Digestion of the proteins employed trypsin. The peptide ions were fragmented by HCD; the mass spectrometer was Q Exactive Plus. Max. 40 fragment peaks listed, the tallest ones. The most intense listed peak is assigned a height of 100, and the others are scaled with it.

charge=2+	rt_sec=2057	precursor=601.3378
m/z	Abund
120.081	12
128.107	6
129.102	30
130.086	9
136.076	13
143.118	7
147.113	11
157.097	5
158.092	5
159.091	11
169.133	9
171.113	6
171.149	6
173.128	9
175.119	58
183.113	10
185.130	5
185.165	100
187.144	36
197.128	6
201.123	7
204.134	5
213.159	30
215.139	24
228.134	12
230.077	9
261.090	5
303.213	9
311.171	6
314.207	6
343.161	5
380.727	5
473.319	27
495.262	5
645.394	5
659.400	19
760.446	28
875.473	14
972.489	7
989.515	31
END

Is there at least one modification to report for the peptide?
None to report.

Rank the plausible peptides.
VLNDTWGIKR
Posterior probability: 99%

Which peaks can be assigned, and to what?
y_1: 175.119
y_2: 303.213
y_4: 473.319
y_5: 659.400
y_6: 760.446
y_6^2: 380.727
y_7: 875.473
y_8: 989.515
y_8^2: 495.262
b_2: 213.159
y_1-17: 158.092
y_8-17: 972.489
a_2: 185.165
GI-28 internal: 143.118
GI internal: 171.113
LN internal: 228.134
ND internal: 230.077
LND internal: 343.161
Imm-W: 159.091

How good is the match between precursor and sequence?
Calculation gives m/z 601.3380, hence an error of -0.4 ppm.

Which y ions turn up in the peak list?
y1, y2, y4, y5, y6, y7 and y8.

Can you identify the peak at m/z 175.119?
The annotation at m/z 175.119 is y_1, which stands for the last residue (R), charge 1+.

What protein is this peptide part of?
Glyceraldehyde-3-phosphate dehydrogenase (AAW31_12045, A0A0F7KG00, Nitrosomonas communis), residues 162 to 171; the same sequence is also encoded elsewhere (other genes: 2).